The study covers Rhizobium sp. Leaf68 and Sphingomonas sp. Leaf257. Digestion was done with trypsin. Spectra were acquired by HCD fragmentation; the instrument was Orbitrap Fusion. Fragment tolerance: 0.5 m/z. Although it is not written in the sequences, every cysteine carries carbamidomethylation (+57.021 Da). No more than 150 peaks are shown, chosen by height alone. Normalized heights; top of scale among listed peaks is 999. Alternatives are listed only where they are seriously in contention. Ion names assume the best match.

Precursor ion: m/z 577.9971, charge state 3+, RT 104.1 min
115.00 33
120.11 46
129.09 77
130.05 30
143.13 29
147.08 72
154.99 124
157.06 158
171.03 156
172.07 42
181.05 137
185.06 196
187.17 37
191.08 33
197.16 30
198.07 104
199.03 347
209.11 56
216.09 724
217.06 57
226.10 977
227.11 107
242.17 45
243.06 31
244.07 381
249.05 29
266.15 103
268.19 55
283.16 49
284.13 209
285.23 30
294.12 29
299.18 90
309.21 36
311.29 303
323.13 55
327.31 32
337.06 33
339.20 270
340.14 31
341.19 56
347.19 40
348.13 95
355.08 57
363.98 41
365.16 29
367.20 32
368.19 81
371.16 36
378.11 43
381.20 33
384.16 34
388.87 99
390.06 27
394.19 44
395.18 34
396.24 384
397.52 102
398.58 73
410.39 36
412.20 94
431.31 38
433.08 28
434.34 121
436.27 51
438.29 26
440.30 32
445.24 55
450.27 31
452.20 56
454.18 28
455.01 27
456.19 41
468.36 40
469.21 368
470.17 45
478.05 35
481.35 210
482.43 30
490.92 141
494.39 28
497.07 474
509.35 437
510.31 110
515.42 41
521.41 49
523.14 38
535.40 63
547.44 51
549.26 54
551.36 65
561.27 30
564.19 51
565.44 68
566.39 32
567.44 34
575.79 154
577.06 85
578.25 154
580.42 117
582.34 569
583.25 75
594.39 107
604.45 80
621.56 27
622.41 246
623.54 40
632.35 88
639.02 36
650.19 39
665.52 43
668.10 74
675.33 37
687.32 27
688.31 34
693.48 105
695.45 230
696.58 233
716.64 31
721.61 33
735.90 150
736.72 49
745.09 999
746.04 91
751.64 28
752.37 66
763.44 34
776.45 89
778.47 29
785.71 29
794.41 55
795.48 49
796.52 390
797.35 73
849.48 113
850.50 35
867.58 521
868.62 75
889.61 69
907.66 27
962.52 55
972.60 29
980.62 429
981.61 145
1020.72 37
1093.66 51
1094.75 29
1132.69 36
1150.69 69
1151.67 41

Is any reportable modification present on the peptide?
Modifications to report: none.

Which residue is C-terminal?
Lysine, i.e. K.

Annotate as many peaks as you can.
y1 +K = 147.08; y2 +H = 284.13; y3 +Q = 412.20; y6 +IIG = 695.45; y6^2 = 348.13; y7 +T = 796.52; y8 +A = 867.58; y8^2 = 434.34; y9 +L = 980.62; y9^2 = 490.92; y10 +I = 1093.66; y14^2 = 696.58; y15^2 +P = 745.09; y15^3 = 497.07; b2 +NE = 244.07; b3 +P = 341.19; b8 = 752.37; y2-H2O = 266.15; y7-H2O = 778.47; y8-H2O = 849.48; b2-H2O = 226.10; b3-H2O = 323.13; b4-NH3 = 381.20; a2 = 216.09; b5 or y4 = 469.21; b12^2 or y11^2 = 575.79; y5 or b6 = 582.34; b13^2 or y12^2 = 632.35; y7 isotope = 797.35; y8 isotope = 868.62; y9 isotope = 981.61; y10 isotope = 1094.75

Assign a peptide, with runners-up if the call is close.
NEPGALGILATIIGQHK
Confidence: 99%
Close rivals: nothing close